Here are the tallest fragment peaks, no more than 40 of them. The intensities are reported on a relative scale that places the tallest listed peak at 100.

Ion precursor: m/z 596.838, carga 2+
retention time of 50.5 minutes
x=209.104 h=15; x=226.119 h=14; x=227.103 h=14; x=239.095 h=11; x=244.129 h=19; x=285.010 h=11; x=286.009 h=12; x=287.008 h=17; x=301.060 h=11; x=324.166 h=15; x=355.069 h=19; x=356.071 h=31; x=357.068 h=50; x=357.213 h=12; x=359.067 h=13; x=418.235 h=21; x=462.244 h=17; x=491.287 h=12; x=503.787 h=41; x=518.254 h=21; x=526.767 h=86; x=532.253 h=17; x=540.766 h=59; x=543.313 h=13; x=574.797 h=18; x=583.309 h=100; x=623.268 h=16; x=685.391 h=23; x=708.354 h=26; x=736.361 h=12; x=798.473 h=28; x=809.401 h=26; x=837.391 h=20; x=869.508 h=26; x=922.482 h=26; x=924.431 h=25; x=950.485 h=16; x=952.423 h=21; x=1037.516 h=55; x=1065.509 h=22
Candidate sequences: {"SVHAIAAPEGLK": "very likely"}
Chemical formula: C53H89N15O16 | Calculated monoisotopic mass: 1191.6612 Da | Explained intensity: 15% | Bonds covered: 5 of 11 | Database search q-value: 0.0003 | Residues whose order the peaks leave open: S1-V2, P8-K12
Annotated peaks: 324.166 [b3], 503.787 [y10++], 543.313 [y5], 685.391 [y7], 798.473 [y8], 869.508 [y9]

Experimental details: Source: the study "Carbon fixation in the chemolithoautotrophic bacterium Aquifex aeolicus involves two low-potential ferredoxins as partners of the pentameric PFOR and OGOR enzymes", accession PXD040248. Organism: Aquifex aeolicus. Sample conditions: strain: VF5; material: cells; medium: SME mineral medium with H2/CO2 and thiosulfate; time: late exponential phase; extract: soluble fraction. The proteins underwent trypsin digestion. Instrument: Q Exactive, HCD.